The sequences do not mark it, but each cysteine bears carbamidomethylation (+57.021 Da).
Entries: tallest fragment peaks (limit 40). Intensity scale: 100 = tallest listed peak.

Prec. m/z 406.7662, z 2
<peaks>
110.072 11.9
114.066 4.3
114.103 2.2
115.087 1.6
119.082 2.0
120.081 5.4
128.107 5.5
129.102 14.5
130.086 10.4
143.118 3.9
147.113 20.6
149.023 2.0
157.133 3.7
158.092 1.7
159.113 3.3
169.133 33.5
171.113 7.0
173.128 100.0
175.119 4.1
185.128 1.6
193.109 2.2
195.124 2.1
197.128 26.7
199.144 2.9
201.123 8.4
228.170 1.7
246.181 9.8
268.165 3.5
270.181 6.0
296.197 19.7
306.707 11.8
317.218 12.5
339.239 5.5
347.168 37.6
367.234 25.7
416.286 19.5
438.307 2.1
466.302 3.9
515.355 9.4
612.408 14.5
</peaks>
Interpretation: SLPVVAVK (0.99)
Elemental formula: C38H69N9O10
Monoisotopic mass: 811.5167 Da
Precursor mass error: +1.4 ppm
Share of listed intensity explained: 78%
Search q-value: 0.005
Precursor neutral mass: 811.518 Da
Peptide ends: one end was not made by the enzyme
Labelled peaks:
129.10 → y1-H2O
130.09 → y1-NH3
143.12 → internal VA-CO
147.11 → y1
169.13 → internal PV-CO
171.11 → internal VA
173.13 → a2
197.13 → internal PV
199.14 → internal VV
201.12 → b2
228.17 → y2-H2O
246.18 → y2
270.18 → a3
296.20 → internal PVV
306.71 → y6++
317.22 → y3
367.23 → internal PVVA
416.29 → y4
466.30 → internal PVVAV
515.36 → y5
612.41 → y6

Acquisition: The biological material was derived from Rattus norvegicus. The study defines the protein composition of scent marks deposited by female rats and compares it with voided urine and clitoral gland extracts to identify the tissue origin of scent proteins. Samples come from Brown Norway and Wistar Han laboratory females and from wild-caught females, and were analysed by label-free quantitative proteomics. Sample details: method: nanoLC-MS/MS, data-dependent acquisition, label-free. Peptides were produced with trypsin as the protease.